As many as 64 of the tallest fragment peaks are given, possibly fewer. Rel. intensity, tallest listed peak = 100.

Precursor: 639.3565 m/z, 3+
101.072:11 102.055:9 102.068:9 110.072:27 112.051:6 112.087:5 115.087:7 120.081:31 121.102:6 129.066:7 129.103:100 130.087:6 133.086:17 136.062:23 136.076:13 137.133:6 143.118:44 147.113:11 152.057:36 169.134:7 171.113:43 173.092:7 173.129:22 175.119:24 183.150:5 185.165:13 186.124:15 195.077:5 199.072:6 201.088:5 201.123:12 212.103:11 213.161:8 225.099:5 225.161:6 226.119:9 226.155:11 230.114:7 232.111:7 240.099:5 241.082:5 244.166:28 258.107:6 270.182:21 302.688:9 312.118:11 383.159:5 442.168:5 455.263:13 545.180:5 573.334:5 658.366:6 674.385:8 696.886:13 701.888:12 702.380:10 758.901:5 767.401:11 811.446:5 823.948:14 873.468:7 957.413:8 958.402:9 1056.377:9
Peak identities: 147.11 y1, 244.17 y2, 455.26 y4, 658.37 y12++, 701.89 y13++, 767.40 y14++, 823.95 y15++, 171.11 b2, 270.18 b3, 129.10 y1-H2O, 130.09 y1-NH3, 226.16 y2-H2O, 143.12 a2, 110.07 imm(H), 112.09 imm(R-NH3)
Top candidate: AVVLMSHLGRPDGKPNPK
Certainty: 90%
Modified residues: none; Chemical formula: C84H142N26O23S; Calculated mass: 1915.0462 Da; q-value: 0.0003; Source protein: Phosphoglycerate kinase (pgk-1, P38667); Precursor neutral mass: 1915.048 Da

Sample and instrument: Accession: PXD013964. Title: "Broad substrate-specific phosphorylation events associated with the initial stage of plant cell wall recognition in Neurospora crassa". The sample originates from Neurospora crassa. Recorded for this sample: strain: FGSC 2489; genotype: wild type; medium: Vogel's salts, pre-grown on 2% sucrose; treatment: glucomannodextrins; dose: 2 mM; time: 2 minute; extract: IMAC phosphopeptide enrichment. Proteins were subjected to digestion with trypsin. Spectra from Q Exactive.